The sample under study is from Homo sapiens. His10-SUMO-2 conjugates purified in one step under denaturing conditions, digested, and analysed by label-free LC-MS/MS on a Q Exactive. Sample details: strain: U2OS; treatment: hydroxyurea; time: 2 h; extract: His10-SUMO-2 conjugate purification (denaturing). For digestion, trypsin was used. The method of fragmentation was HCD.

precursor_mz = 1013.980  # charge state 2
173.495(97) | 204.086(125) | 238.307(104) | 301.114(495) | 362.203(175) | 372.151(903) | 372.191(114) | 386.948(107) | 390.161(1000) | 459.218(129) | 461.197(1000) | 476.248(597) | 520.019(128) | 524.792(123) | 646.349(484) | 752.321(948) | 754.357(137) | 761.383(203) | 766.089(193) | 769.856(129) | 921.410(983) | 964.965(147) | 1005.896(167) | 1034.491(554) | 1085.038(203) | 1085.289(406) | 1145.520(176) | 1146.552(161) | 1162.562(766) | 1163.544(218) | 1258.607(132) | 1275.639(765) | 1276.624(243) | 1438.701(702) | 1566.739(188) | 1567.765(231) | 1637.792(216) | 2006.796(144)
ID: (carb)-SSTAAQYLQIC(cam)DGINTNK (99%)
Formula: C83H135N25O32S
Calculated mass: 2025.9426 Da
Share of listed intensity explained: 77%
Backbone bonds with an ion: 11 of 17
Species: Homo sapiens
Peak identities: 301.114 (b3-H2O), 362.203 (y3), 372.151 (b4-H2O), 390.161 (b4), 459.218 (y4-NH3), 461.197 (b5), 476.248 (y4), 646.349 (y6), 752.321 (b7), 761.383 (y7), 921.410 (y8), 1034.491 (y9), 1145.520 (y10-NH3), 1162.562 (y10), 1258.607 (y11-NH3), 1275.639 (y11), 1438.701 (y12), 1566.739 (y13), 1637.792 (y14)